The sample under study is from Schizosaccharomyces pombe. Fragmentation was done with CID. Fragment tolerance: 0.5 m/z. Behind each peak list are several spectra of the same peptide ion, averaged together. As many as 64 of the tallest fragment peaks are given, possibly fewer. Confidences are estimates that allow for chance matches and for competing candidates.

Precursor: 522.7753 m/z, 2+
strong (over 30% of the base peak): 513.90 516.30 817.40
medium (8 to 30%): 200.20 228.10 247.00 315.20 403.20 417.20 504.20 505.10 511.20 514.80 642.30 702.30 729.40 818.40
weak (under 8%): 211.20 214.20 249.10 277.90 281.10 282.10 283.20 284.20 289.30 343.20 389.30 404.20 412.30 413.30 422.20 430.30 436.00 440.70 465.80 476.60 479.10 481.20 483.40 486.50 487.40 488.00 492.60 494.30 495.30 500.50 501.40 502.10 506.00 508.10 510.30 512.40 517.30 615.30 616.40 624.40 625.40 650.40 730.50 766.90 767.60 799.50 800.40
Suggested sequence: NIDSVINNR (very strong)
Modified residues: none | Monoisotopic mass: 1043.5360 Da | Bond coverage: 5 of 8 | Protein: GTPase-activating protein gyp2 (gyp2, O94711) | Location: 246-254 | Species: Schizosaccharomyces pombe
Fragment matches:
403.20 y3
516.30 y4
615.30 y5
702.30 y6
817.40 y7
228.10 b2
343.20 b3
430.30 b4
642.30 b6
800.40 y7-17
511.20 b5-18
624.40 b6-18
200.20 a2
315.20 a3
513.90 prec-18^2
404.20 y3 13C
517.30 y4 13C
616.40 y5 13C
818.40 y7 13C